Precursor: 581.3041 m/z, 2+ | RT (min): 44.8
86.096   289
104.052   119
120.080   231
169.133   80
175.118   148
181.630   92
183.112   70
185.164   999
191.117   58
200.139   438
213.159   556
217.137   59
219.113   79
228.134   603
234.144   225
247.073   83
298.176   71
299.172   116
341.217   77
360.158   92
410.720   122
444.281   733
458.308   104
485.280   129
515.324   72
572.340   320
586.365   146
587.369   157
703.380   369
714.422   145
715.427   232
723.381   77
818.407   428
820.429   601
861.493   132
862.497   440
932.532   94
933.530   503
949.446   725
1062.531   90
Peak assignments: immonium L/I at 86.096, immonium M at 104.052, a2 at 185.164, b2 at 213.159, y2 at 234.144, int MD at 247.073, int PIS at 298.176, int LMD at 360.158, y4 at 444.281, y6 at 572.340, y7 at 703.380, y8 at 818.407, y9 at 949.446, y10 at 1062.531
Putative peptide: VLMDMGAPISK
Probability correct: 99%
Molecular formula: C50H88N12O15S2
Precursor error: +0.3 ppm
Share of listed intensity explained: 50%
Cleavages seen: 7 of 10
Order not fixed by the main ion series: G6-A7, P8-I9, S10-K11
Probable second peptide in the scan: AGVAFQQGLIR [z=2] - y1 at 175.118, b3 at 228.134, b4 at 299.172, y4 at 458.308, y5 at 586.365, y6 at 714.422, y7 at 861.493, y8 at 932.532

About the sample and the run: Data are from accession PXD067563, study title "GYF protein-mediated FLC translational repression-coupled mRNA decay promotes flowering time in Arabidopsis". The sample was taken from Arabidopsis thaliana. Sample conditions: material: seedlings; time: 1 week old; genotype: wild type; treatment: GFP-Trap pull-down; extract: GFP-Trap immunoprecipitate, on-bead digest. Proteolysis: trypsin. Spectra from Orbitrap Eclipse, fragmentation method HCD.